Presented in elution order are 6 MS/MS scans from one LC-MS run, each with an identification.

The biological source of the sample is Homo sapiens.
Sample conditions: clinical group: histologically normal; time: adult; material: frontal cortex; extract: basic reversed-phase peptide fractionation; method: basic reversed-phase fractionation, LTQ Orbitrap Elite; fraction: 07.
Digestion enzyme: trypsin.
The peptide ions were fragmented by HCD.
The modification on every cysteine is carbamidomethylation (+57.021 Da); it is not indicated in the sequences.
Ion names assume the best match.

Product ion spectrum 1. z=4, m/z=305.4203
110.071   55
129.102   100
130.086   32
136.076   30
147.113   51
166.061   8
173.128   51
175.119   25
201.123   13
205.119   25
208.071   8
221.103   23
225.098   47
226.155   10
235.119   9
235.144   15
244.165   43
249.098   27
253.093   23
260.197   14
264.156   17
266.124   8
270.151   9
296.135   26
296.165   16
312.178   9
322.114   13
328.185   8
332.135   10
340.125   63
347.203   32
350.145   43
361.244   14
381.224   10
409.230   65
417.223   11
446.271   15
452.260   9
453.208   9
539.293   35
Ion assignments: 147.113: y1, 244.165: y2, 381.224: y3, 452.260: y4, 539.293: y5, 270.151: y5^2+, 225.098: b2, 340.125: b3, 453.208: b4, 129.102: y1-H2O, 130.086: y1-NH3, 226.155: y2-H2O, 322.114: b3-H2O, 296.135: internal-SAH, 110.071: Imm-H
Call: SHDLKVSAHPK
P(correct): 99%
Bonds covered: 8 of 10

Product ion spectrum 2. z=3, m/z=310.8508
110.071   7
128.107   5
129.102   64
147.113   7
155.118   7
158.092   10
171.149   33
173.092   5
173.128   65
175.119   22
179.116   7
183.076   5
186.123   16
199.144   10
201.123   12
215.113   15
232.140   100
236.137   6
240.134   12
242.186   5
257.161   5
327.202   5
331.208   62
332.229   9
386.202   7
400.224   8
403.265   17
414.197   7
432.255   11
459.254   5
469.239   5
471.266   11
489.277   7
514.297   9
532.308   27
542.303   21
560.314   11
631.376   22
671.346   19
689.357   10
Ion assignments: 175.119: y1, 232.140: y2, 331.208: y3, 432.255: y4, 489.277: y5, 560.314: y6, 689.357: y7, 242.186: b2, 158.092: y1-NH3, 215.113: y2-NH3, 471.266: y5-H2O, 236.137: y5-H2O^2+, 542.303: y6-H2O, 671.346: y7-H2O, 400.224: y8-H2O^2+, 173.128: internal-TV-CO, 201.123: internal-TV, 386.202: internal-KEAG
Call: LKEAGTVGR
P(correct): 99%
Bonds covered: 7 of 8
Organism: Homo sapiens

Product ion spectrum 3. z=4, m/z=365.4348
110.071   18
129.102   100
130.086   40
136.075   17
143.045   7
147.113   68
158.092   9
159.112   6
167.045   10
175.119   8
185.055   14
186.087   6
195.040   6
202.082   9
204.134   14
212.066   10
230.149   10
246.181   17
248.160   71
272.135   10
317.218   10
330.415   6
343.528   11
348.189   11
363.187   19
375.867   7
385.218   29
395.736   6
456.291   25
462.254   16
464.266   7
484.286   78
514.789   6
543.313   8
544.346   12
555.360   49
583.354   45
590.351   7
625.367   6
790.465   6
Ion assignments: 147.113: y1, 248.160: y2, 363.187: y3, 462.254: y4, 590.351: y5, 790.465: y7, 395.736: y7^2+, 464.266: y8^2+, 514.789: y9^2+, 343.528: y9^3+, 129.102: y1-H2O, 130.086: y1-NH3, 230.149: y2-H2O, 212.066: b2-H2O, 202.082: a2, 110.071: Imm-H
Call: DNSNTHSLKVDTK
P(correct): 99%
Bonds covered: 8 of 12
Organism: Homo sapiens

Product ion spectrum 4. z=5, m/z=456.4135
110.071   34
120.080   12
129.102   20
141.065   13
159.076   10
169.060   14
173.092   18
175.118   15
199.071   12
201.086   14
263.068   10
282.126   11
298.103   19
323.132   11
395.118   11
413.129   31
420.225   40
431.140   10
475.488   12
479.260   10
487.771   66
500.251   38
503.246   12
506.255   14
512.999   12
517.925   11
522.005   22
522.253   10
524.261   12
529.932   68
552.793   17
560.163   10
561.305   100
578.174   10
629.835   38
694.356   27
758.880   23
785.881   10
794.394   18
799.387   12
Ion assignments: 175.118: y1, 487.771: y8^2+, 561.305: y9^2+, 629.835: y10^2+, 420.225: y10^3+, 694.356: y11^2+, 758.880: y12^2+, 506.255: y12^3+, 794.394: y13^2+, 529.932: y13^3+, 431.140: b4, 578.174: b5, 479.260: y8-NH3^2+, 552.793: y9-NH3^2+, 785.881: y13-NH3^2+, 169.060: b2-H2O, 298.103: b3-H2O, 413.129: b4-H2O, 560.163: b5-H2O, 159.076: a2, 173.092: internal-AE-CO, 201.086: internal-AE, 263.068: internal-DM[+15.9949], 110.071: Imm-H, 120.080: Imm-F
Call: EGEDM[+15.9949]IAEEHFGSEKIRER
P(correct): 99%
Bonds covered: 9 of 18
Organism: Homo sapiens

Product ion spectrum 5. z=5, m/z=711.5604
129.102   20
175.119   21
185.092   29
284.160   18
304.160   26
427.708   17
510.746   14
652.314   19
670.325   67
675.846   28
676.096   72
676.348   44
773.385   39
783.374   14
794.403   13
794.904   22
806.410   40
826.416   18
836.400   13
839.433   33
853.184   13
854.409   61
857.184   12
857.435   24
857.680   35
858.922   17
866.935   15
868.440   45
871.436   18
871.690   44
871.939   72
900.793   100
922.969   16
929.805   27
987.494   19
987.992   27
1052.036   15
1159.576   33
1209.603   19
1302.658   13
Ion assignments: 175.119: y1, 304.160: y2, 794.403: y12^2+, 858.922: y13^2+, 922.969: y14^2+, 987.494: y15^2+, 1159.576: y18^2+, 773.385: y18^3+, 806.410: y19^3+, 839.433: y20^3+, 868.440: y21^3+, 900.793: y22^3+, 929.805: y23^3+, 670.325: b8, 854.409: b10, 427.708: b10^2+, 652.314: b8-H2O, 836.400: b10-H2O, 510.746: b12-H2O^2+, 826.416: a10, 185.092: internal-PS, 284.160: internal-PSV, 794.904: y12^2+ 13C, 987.992: y15^2+ 13C
Call: AGGGRPSSPSPSVVSEKEKEELERLQKEEEER
P(correct): 90%
Bonds covered: 13 of 31
Organism: Homo sapiens

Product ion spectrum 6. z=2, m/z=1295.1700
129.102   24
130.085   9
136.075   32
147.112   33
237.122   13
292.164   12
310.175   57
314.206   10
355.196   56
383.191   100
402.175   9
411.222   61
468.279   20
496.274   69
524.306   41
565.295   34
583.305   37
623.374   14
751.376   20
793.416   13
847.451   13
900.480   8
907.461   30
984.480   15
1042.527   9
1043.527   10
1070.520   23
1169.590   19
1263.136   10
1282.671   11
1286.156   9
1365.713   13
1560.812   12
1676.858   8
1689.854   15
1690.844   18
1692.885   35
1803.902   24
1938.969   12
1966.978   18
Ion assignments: 147.112: y1, 310.175: y2, 411.222: y3, 524.306: y4, 623.374: y5, 900.480: y7, 1692.885: y14, 383.191: b4, 496.274: b5, 583.305: b6, 1560.812: b14, 1689.854: b15, 1803.902: b16, 129.102: y1-H2O, 130.085: y1-NH3, 292.164: y2-H2O, 565.295: b6-H2O, 751.376: b7-H2O, 355.196: a4, 468.279: a5, 1286.156: precursor-H2O^2+, 314.206: internal-LIS, 402.175: internal-SWQ, 136.075: Imm-Y, 1690.844: b15 13C
Call: [-17.0265]-QSALISWQPPRAEIENYVLTYK
P(correct): 99%
Bonds covered: 12 of 21
Organism: Homo sapiens